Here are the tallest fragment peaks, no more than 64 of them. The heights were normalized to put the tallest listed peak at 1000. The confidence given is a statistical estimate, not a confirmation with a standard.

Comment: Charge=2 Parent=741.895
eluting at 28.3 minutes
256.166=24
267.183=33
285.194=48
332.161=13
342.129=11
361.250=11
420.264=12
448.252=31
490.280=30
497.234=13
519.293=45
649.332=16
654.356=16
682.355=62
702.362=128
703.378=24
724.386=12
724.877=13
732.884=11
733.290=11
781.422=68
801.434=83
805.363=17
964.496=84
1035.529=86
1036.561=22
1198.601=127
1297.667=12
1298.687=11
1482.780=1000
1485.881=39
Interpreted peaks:
b3-H2O+	267.183
b3+	285.194
internal-PDE	342.129
y3+	361.250
b4+	448.252
y4+	490.280
b5+	519.293
y11++	649.332
a6+	654.356
b6+	682.355
y6+	702.362
precursor-H2O++	732.884
b7+	781.422
y7+	801.434
y8+	964.496
y9+	1035.529
y10+	1198.601
y11+	1297.667
precursor+	1482.780
Candidate peptides:
* GKVYAYVPDELTK	firm, 99%
Formula: C69H107N15O21
Calculated monoisotopic mass: 1481.7766 Da
Protein: Methyltransferase (CCNA_01415, A0A0H3C813)
Order not shown by the fragments: G1-K2, P8-D9, L11-K13

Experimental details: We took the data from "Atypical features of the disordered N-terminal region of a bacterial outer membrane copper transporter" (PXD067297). The sample material stems from Caulobacter vibrioides NA1000. Sample details: strain: NA1000; medium: PYE. Digest: trypsin. Mass spectrometer: timsTOF Pro.